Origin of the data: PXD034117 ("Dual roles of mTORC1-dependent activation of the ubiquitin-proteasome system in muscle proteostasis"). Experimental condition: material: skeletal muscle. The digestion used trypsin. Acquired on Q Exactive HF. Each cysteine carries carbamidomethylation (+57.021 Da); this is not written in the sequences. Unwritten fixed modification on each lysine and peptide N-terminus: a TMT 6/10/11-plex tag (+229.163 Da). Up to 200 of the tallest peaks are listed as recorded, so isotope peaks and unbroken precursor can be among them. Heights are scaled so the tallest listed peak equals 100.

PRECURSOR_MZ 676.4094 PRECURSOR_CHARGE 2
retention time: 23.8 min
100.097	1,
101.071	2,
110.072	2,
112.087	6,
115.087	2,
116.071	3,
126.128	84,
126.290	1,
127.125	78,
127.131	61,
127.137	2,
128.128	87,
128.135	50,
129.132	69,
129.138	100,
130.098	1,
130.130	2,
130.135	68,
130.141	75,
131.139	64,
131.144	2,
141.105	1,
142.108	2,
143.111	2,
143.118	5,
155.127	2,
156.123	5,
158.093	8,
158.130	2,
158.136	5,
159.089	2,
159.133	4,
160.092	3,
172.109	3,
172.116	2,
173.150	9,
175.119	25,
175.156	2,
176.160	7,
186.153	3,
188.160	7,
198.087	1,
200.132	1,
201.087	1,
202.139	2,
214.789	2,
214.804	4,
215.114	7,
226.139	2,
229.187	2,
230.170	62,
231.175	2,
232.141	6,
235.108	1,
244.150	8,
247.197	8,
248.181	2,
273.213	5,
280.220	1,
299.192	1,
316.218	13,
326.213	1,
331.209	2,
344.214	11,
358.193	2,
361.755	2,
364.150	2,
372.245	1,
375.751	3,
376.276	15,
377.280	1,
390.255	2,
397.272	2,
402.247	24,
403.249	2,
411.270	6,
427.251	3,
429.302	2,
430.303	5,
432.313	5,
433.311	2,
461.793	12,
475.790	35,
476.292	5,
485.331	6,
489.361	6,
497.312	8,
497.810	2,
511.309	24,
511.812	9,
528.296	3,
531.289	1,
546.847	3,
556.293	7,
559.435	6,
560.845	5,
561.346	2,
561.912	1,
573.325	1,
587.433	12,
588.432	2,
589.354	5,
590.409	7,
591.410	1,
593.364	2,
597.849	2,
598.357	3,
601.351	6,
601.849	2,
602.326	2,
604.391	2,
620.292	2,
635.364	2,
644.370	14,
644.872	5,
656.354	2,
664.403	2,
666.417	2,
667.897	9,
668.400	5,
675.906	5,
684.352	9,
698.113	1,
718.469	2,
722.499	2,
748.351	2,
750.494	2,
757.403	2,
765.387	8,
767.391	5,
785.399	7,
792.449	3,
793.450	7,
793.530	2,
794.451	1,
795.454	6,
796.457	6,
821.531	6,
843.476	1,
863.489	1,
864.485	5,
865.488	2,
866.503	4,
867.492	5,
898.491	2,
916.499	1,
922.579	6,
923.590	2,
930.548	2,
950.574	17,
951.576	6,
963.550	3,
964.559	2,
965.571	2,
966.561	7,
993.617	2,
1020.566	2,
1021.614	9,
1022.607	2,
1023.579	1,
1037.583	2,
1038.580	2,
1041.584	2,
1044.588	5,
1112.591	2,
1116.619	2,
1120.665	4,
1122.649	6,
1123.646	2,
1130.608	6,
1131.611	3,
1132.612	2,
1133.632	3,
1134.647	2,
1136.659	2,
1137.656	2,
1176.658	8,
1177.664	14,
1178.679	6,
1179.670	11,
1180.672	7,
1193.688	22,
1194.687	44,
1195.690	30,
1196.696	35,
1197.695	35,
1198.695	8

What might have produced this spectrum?
KYAEAVGR
Conf.: 99%
Other contenders: none in contention

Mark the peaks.
* 112.09 = imm R-NH3
* 126.13 = tag reporter
* 127.13 = tag reporter
* 127.13 = tag reporter
* 127.14 = tag reporter
* 128.13 = tag reporter
* 128.14 = tag reporter
* 129.13 = tag reporter
* 129.14 = tag reporter
* 130.13 = tag reporter
* 130.14 = tag reporter
* 130.14 = tag reporter
* 131.14 = tag reporter
* 131.14 = tag reporter
* 158.09 = y1-NH3
* 175.12 = y1
* 215.11 = y2-NH3
* 230.17 = cleaved tag
* 231.18 = cleaved tag isotope
* 232.14 = y2
* 331.21 = y3
* 364.15 = internal YAE
* 402.25 = y4
* 403.25 = y4 isotope
* 475.79 = b4++
* 476.29 = b4++ isotope
* 511.31 = b5++
* 511.81 = b5++ isotope
* 531.29 = y5
* 559.44 = a1
* 560.85 = b6++
* 561.35 = b6++ isotope
* 587.43 = b1
* 588.43 = b1 isotope
* 589.35 = b7++
* 602.33 = y6
* 667.90 = parent-NH3++
* 668.40 = parent-NH3++ isotope
* 722.50 = a2
* 750.49 = b2
* 765.39 = y7
* 793.53 = a3
* 821.53 = b3
* 922.58 = a4
* 923.59 = a4 isotope
* 950.57 = b4
* 951.58 = b4 isotope
* 993.62 = a5
* 1021.61 = b5

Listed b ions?
b1, b2, b3, b4, b5, b6 and b7.